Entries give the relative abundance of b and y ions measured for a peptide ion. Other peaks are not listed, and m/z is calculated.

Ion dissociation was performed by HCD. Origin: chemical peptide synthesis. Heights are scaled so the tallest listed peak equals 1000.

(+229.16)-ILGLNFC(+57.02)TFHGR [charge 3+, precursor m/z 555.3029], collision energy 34
740.487|1000 [b5]
513.360|950 [b3]
617.315|820 [y5]
626.444|660 [b4]
777.346|640 [y6]
516.268|430 [y4]
369.199|340 [y3]
232.140|250 [y2]
924.414|240 [y7]
887.555|190 [b6]
456.338|180 [b2]
343.254|170 [b1]
389.177|160 [y6++]
462.711|140 [y7++]
185.103|110 [y3++]
309.161|80 [y5++]
175.119|60 [y1]
258.638|60 [y4++]
519.732|60 [y8++]
1038.457|60 [y8]
1148.634|30 [b8]
1047.586|20 [b7]
661.327|10 [y11++]
1295.702|10 [b9]

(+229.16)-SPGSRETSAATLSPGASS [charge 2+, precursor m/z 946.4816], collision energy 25
418.193|1000 [y5]
737.889|670 [b13++]
850.444|560 [b16++]
893.960|480 [b17++]
505.225|400 [y6]
317.202|260 [b1]
694.373|250 [b12++]
1474.770|190 [b13]
814.926|160 [b15++]
1387.738|90 [b12]
788.384|80 [y17++]
637.831|50 [b11++]
1173.606|50 [b10]
719.357|40 [y8]
1575.761|40 [y17]
587.307|30 [b10++]
618.309|30 [y7]
843.452|30 [b6]
1031.532|30 [b8]
1102.569|30 [b9]
786.415|20 [b14++]
1274.654|20 [b11]
193.082|10 [y2]

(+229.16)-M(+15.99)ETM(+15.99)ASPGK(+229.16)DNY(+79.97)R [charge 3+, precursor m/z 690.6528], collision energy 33
579.779|1000 [y7++]
532.192|820 [y3]
769.883|360 [b10++]
623.295|270 [y8++]
658.814|260 [y9++]
175.119|200 [y1]
782.855|200 [y11++]
912.400|180 [b6]
531.253|170 [y6++]
377.206|120 [b1]
506.248|120 [b2]
732.331|110 [y10++]
847.376|110 [y12++]
1158.551|110 [y7]
948.420|100 [b12++]
647.219|90 [y4]
754.331|90 [b4]
825.368|80 [b5]
607.296|70 [b3]
712.370|70 [b9++]
502.742|60 [y5++]
826.905|50 [b11++]
418.149|40 [y2]

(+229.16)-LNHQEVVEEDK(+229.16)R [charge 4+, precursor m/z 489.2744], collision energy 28
266.692|1000 [y2++]
616.838|382 [y8++]
361.711|294 [b4++]
426.232|235 [b5++]
552.317|235 [y7++]
475.766|177 [b6++]
502.782|177 [y6++]
457.297|147 [b2]
594.356|147 [b3]
297.682|118 [b3++]
680.867|118 [y9++]
711.857|118 [b10++]
388.727|88 [y4++]
453.248|88 [y5++]
454.247|59 [y9+++]
499.933|59 [y10+++]
525.301|59 [b7++]
589.822|59 [b8++]
175.119|29 [y1]
324.206|29 [y3++]